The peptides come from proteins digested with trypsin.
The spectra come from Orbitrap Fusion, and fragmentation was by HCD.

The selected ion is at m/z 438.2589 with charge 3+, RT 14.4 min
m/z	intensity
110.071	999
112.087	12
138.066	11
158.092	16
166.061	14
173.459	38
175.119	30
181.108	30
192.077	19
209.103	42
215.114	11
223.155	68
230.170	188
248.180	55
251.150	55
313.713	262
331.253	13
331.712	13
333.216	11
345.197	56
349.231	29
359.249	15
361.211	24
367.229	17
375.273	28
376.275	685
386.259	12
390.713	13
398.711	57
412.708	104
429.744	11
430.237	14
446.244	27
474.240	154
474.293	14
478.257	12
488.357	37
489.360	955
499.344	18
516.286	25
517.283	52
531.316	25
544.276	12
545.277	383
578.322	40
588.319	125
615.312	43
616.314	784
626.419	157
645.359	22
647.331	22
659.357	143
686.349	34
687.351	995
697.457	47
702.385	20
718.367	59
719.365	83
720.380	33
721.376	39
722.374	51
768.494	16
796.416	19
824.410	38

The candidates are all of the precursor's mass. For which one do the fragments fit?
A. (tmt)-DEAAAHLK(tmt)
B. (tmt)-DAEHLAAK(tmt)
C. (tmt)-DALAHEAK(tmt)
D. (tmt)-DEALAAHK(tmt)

Answer: A

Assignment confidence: confident
Fragment matches:
  376.275 y1
  489.360 y2
  626.419 y3
  313.713 y3^2
  697.457 y4
  349.231 y4^2
  768.494 y5
  345.197 b1
  474.240 b2
  545.277 b3
  616.314 b4
  687.351 b5
  824.410 b6
  412.708 b6^2
  359.249 y1-17
  446.244 a2
  517.283 a3
  588.319 a4
  659.357 a5
  796.416 a6
  181.108 int. AH-28
  209.103 int. AH
  223.155 int. HL-28
  251.150 int. HL
  110.071 imm. H
  230.170 whole tag